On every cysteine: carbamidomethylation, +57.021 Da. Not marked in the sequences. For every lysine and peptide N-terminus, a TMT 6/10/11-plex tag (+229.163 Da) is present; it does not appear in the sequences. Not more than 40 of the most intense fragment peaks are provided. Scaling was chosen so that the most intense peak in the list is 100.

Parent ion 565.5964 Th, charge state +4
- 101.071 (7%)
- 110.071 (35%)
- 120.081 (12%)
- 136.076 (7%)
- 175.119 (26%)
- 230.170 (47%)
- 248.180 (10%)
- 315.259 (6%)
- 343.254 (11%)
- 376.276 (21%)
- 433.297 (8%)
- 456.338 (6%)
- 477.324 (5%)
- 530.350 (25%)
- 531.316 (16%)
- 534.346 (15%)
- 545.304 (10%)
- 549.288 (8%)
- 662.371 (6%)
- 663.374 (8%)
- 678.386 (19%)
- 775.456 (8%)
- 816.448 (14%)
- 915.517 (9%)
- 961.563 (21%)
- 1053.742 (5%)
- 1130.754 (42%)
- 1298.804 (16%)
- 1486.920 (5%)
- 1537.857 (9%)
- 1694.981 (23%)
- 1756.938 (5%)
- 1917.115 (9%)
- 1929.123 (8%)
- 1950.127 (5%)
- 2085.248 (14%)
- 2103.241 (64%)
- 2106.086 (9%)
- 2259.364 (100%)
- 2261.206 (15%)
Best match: LLAAVKEDAAATKDR 90%
Modifications: only the fixed ones
Matched intensity: 37%
Bond coverage: 4 of 14
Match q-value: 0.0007
Source protein: Kinectin (KTN1, Q86UP2)
Stretches of unproven order: A3-D8, A9-D14
Interpreted peaks: 175.119: y1, 230.170: tag ion, 315.259: a1, 343.254: b1, 456.338: b2, 961.563: y7, 1298.804: b8, 1917.115: y14, 2085.248: b14, 2259.364: p

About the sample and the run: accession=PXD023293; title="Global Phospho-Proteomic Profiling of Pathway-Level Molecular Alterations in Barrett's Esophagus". The sample analysed here came from Homo sapiens. Sample conditions: material: esophageal biopsy; multiplexed: Barrett's esophagus, paired adjacent normal and non-Barrett's control biopsies. Digestion: trypsin. The experiment used Q Exactive HF-X as its mass spectrometer. Processing: isotope clusters collapsed and converted to charge 1; other peaks left as measured.